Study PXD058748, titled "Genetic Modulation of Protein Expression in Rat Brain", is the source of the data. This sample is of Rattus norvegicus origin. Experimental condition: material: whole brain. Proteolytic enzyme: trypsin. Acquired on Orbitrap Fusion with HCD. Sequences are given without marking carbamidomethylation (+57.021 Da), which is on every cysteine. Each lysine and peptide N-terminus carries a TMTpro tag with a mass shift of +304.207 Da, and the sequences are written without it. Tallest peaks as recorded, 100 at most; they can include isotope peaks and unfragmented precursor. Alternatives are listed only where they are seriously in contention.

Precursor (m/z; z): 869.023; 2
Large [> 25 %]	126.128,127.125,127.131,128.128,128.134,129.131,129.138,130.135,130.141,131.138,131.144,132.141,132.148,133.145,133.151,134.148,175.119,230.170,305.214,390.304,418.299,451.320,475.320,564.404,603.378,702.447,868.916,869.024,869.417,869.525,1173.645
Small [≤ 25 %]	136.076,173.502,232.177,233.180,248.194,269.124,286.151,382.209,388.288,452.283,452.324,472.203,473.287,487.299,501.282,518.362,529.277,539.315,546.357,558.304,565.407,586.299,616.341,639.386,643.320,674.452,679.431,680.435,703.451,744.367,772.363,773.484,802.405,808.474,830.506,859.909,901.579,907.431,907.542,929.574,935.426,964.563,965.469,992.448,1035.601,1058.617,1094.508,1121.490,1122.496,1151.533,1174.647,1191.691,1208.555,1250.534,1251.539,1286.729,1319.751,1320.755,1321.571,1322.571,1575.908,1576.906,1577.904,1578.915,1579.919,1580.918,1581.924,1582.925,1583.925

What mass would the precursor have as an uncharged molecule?
Take the m/z, subtract 1.00728, multiply what remains by 2, and you get 1736.031 Da.

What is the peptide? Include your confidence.
LGAGVAGVEDIK
Conf.: 0.99

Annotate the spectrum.
  451.320 y(1)
  564.404 y(2)
  679.431 y(3)
  808.474 y(4)
  907.542 y(5)
  964.563 y(6)
  1035.601 y(7)
  1191.691 y(9)
  1319.751 y(11)
  418.299 b(1)
  475.320 b(2)
  546.357 b(3)
  603.378 b(4)
  702.447 b(5)
  773.484 b(6)
  830.506 b(7)
  929.574 b(8)
  1058.617 b(9)
  1173.645 b(10)
  1286.729 b(11)
  390.304 a(1)
  518.362 a(3)
  674.452 a(5)
  901.579 a(8)
  869.024 precursor^2+
  305.214 tag ion
  126.128 reporter
  127.125 reporter
  127.131 reporter
  128.128 reporter
  128.134 reporter
  129.131 reporter
  129.138 reporter
  130.135 reporter
  130.141 reporter
  131.138 reporter
  131.144 reporter
  132.141 reporter
  132.148 reporter
  133.145 reporter
  133.151 reporter
  134.148 reporter
  452.324 y(1) isotope
  565.407 y(2) isotope
  680.435 y(3) isotope
  703.451 b(5) isotope
  869.525 precursor^2+ isotope
  1174.647 b(10) isotope
  1320.755 y(11) isotope

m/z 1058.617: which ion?
m/z 1058.617 = b(9); the first 9 residues (LGAGVAGVE), charge 1+.